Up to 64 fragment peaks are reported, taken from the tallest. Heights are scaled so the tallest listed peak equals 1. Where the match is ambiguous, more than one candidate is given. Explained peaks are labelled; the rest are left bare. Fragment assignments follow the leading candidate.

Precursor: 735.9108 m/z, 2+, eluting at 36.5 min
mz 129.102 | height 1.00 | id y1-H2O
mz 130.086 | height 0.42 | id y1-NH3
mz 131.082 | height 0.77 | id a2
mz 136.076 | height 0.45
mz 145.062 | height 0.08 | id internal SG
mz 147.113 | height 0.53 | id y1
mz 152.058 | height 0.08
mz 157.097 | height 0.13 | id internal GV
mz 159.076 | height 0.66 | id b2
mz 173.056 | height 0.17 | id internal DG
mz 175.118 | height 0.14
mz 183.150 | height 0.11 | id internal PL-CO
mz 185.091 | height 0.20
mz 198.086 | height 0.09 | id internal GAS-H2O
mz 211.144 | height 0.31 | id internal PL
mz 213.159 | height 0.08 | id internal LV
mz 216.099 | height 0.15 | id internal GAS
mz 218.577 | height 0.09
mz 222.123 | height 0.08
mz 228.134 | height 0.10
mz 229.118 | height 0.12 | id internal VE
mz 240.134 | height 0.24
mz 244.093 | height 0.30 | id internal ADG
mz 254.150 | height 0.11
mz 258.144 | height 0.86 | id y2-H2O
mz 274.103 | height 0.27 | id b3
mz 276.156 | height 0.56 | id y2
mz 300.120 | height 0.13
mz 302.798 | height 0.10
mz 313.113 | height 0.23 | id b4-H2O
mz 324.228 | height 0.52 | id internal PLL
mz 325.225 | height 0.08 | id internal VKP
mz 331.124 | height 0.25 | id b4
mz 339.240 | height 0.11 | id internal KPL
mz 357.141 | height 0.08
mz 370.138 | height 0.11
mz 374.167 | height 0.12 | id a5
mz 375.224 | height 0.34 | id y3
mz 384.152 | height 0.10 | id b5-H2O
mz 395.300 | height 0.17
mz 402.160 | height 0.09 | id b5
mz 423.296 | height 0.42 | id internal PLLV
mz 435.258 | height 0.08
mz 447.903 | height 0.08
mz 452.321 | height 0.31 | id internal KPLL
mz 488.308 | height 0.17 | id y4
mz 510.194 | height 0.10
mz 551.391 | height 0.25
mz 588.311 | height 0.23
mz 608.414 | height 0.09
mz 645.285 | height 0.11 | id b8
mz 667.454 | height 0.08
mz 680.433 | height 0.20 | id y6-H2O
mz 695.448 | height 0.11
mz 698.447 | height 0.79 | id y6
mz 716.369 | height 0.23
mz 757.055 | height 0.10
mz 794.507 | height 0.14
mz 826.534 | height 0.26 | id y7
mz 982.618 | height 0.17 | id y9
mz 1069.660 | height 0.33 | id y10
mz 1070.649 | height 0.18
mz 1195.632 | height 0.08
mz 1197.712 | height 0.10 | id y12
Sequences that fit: {"SADGASGVKPLLVEK": "near certain"}
Mods: none | Elemental formula: C64H111N17O22 | Monoisotopic mass: 1469.8090 Da | Precursor error: -1.3 ppm | Share of listed intensity explained: 75% | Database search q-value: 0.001 | From protein: Ice nucleation protein (PROFUN_00189, A0A2P6P0Y4) | Species: Planoprotostelium fungivorum | Termini: one end was not made by the enzyme | Stretches of unproven order: S1-A2, G7-V8, P10-L11

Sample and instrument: The enzyme used for digestion was trypsin. Note that the instrument was Q Exactive HF.